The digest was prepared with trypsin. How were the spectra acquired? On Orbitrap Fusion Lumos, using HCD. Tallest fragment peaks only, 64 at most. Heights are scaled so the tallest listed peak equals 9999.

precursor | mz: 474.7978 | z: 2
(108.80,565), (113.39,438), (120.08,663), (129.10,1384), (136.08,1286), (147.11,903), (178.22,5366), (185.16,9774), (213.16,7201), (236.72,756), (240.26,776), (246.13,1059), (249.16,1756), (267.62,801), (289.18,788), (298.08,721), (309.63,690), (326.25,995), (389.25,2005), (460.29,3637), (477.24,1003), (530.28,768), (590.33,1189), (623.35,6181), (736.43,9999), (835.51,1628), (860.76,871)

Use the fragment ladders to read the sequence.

A neutral mass of 947.581 Da follows from the precursor at m/z 474.7978 with charge 2+.

y ladder, starting at 19.018 for water plus a proton, read from the C-terminus:
y1 147.11: +128.09 = K
y 389.25: +242.14 = a gap that fits E + L/I, or K + N (order open)
y 460.29: +71.04 = A
y 623.35: +163.06 = Y
y 736.43: +113.08 = L/I
y 835.51: +99.08 = V
Last y -> MH+ (whole peptide): 113.08 = L/I

b series, N-terminal residue first, counted from a proton (1.007):
b2 213.16: +212.15 = a gap that fits L/I + V (order open)
b3 326.25: +113.09 = L/I

The steps fix LVLYA[242.14 Da]K, where a mass stands for residues that they leave open. L = Leu or Ile.

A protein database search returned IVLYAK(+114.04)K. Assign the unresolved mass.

The gap of 242.14 is K(+114.04), calculated 242.138.
The peptide's calculated mass is 947.580 Da.

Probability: 99%
Ion assignments:
147.11	y1
389.25	y2
460.29	y3
623.35	y4
736.43	y5
835.51	y6
213.16	b2
326.25	b3
129.10	y1-H2O
185.16	a2
477.24	int. YAK(+114.04)
590.33	int. LYAK(+114.04)
136.08	imm(Y)